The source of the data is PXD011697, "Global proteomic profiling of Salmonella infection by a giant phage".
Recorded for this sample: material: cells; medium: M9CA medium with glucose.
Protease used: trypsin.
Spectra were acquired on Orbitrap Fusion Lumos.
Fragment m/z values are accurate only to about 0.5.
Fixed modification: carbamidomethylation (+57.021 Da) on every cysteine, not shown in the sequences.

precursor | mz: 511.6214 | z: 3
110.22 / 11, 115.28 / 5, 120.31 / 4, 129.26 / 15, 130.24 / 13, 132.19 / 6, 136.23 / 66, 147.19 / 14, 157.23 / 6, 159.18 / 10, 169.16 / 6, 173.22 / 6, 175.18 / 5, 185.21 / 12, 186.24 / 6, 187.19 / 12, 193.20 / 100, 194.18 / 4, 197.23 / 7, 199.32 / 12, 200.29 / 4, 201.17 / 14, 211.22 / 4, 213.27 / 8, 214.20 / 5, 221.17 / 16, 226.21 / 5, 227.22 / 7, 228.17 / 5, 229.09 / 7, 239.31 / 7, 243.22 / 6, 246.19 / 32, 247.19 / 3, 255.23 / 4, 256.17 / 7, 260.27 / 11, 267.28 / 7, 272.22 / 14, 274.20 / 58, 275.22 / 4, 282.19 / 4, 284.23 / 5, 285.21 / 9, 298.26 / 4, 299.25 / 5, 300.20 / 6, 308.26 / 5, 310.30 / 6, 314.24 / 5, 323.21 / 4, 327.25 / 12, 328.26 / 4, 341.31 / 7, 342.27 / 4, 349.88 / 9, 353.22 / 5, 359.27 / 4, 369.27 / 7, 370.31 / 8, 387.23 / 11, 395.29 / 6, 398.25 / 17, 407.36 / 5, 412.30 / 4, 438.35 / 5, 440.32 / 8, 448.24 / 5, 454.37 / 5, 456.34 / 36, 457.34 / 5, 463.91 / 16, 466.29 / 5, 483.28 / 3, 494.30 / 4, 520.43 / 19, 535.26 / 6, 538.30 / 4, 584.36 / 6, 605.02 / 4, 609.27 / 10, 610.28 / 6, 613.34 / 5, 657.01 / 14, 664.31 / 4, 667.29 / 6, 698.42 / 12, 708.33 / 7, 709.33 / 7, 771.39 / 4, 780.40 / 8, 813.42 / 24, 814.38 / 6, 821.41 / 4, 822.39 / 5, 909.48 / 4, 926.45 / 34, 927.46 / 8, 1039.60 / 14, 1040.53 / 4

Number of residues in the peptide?
Length: 13 residues.

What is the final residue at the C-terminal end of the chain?
K (lysine).

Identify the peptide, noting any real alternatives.
GYSWILDNKPVLK (0.99)

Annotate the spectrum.
imm. Y 136.23
y1 147.19
imm. W 159.18
a2 193.20
b2 221.17
y2 260.27
y6++ 349.88
y3 359.27
y7-H2O++ 398.25
y4 456.34
y4 isotope 457.34
y8++ 463.91
b4 494.30
y9++ 520.43
y5 584.36
y11++ 657.01
y6 698.42
y7 813.42
y7 isotope 814.38
y8 926.45
y8 isotope 927.46
y9 1039.60
y9 isotope 1040.53